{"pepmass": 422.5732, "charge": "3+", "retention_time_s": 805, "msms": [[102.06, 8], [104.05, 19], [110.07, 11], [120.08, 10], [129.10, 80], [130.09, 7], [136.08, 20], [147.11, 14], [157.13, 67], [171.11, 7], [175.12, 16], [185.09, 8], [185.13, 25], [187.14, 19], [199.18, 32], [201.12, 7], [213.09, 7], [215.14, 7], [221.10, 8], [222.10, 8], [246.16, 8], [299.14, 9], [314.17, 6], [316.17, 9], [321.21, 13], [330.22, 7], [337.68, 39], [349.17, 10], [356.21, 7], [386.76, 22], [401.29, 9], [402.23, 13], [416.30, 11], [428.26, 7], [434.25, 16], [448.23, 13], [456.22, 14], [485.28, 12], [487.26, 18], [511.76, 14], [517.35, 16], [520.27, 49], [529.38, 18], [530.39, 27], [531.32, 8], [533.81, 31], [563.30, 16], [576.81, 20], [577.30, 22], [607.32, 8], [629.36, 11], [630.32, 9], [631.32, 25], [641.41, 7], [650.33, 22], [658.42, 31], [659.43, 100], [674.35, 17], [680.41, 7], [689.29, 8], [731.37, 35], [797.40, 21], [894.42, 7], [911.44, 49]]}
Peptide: LIKNFSEMRK
Confidence in the match: 0.99
Other contenders: none
PTMs: none; Elemental formula: C56H96N16O15S; Theoretical neutral mass: 1264.6962 Da; Precursor mass error: +1.3 ppm; Share of listed intensity explained: 33%; Backbone bonds with an ion: 8 of 9; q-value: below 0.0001; From protein: Signal recognition particle protein (ffh, B2UPS9); Organism: Akkermansia muciniphila
Peak annotations:
E immonium	102.06
M immonium	104.05
F immonium	120.08
y1-H2O	129.10
y1-NH3	130.09
y1	147.11
a2	199.18
y3	434.25
y7²⁺	456.22
y8-NH3²⁺	511.76
y8²⁺	520.27
y4	563.30
y9²⁺	576.81
y5	650.33
y6	797.40
y7-NH3	894.42
y7	911.44
Likely interfering peptide: ALEIIRK/2 at m/z 421.78, with b2 185.13, b3 314.17, y3 416.30, y4 529.38, y5 658.42

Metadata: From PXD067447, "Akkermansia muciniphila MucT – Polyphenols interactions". Species of origin: Akkermansia muciniphila ATCC BAA-835. Sample details: strain: MucT (ATCC BAA-835); material: cells; medium: basal medium; treatment: vehicle control; time: 21 h. Proteolytic enzyme: trypsin. Fragmentation by HCD; spectra measured on Orbitrap Exploris 480.